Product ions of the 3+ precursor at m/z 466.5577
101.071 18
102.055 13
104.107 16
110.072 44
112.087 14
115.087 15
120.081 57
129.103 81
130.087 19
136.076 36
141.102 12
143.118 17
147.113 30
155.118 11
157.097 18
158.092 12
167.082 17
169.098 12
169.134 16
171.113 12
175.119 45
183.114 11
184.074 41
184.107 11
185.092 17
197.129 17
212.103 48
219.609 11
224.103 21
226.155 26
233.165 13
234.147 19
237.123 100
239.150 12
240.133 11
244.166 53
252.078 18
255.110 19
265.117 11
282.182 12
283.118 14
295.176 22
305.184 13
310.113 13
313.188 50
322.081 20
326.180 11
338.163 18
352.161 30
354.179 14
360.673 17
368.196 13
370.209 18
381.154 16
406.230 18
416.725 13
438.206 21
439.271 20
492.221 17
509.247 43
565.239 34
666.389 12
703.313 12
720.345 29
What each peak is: 147.113: y1 +K | 244.166: y2 +P | 565.239: y5 +PGS[Phospho] | 438.206: b4 | 219.609: b4^2+ | 509.247: b5 +A | 720.345: b7 +PN | 360.673: b7^2+ | 129.103: y1-H2O | 130.087: y1-NH3 | 226.155: y2-H2O | 313.188: y3-H3PO4 | 157.097: y3-H3PO4^2+ | 370.209: y4-H3PO4 | 169.098: b2-NH3 | 492.221: b5-NH3 | 703.313: b7-NH3 | 352.161: b7-NH3^2+ | 310.113: internal GDH | 322.081: internal PGS[Phospho] | 381.154: internal GDHA | 110.072: Imm-H
Likeliest peptide: KGDHAPNIPGS[Phospho]PK
Reliability: 0.99
Modified residues: phosphorylation on S11
Formula: C57H93N18O21P
Theoretical neutral mass: 1396.6500 Da
Precursor error: +0.9 ppm
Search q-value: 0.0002
Measured neutral mass: 1396.651 Da
Stretches of unproven order: K1-H4, P6-N7, P9-S11

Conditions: Sample from Neurospora crassa. Recorded for this sample: strain: FGSC 2489; genotype: wild type; medium: Vogel's salts, pre-grown on 2% sucrose; treatment: glucomannodextrins; dose: 2 mM; time: 2 minute; extract: IMAC phosphopeptide enrichment. The sample was digested using trypsin. The mass spectrometer used for acquisition was Q Exactive.